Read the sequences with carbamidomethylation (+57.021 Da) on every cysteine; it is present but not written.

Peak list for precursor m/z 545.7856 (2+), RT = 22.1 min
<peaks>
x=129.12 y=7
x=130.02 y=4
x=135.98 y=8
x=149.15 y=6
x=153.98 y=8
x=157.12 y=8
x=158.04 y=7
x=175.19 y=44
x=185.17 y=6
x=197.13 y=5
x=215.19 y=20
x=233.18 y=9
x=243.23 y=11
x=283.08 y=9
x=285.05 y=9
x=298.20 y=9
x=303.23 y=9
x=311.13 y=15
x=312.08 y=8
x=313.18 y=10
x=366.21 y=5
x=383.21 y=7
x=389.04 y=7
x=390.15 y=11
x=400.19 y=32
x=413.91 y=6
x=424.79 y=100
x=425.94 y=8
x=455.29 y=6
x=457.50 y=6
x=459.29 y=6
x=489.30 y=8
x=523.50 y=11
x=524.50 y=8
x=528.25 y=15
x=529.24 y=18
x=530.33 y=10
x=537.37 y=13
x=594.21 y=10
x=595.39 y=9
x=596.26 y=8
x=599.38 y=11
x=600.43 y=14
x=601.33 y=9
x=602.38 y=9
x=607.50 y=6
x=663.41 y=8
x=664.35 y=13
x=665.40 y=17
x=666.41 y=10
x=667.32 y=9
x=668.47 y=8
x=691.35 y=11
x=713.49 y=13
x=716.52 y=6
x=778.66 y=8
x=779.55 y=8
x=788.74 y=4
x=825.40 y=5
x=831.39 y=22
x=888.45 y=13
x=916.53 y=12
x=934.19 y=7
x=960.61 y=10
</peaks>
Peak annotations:
- y1 +R, 175.19
- y2 +Q, 303.23
- y3 +P, 400.19
- y4 +E, 529.24
- y6²⁺ +YR, 424.79
- y7²⁺ +E, 489.30
- b2 +LE, 243.23
- b5 +YRE, 691.35
- b7 +PQ, 916.53
- y1-H2O, 157.12
- y3-NH3, 383.21
- y6-NH3, 831.39
- a2, 215.19
- immonium Y, 135.98
Candidates: {"LEYREPQR": 0.99}
Mass error: -0.1 ppm | Matched intensity: 41% | Bonds covered: 6 of 7 | Protein's organism: Mycolicibacterium smegmatis

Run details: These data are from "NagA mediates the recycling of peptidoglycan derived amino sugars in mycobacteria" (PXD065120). The sample originates from Mycolicibacterium smegmatis. Conditions of this sample: material: whole cells; medium: Middlebrook 7H9; time: mid-exponential phase (OD600 0.8); genotype: nagA deletion mutant. Protease: trypsin. Data were collected on Orbitrap Fusion. Fragment tolerance: 0.5 m/z.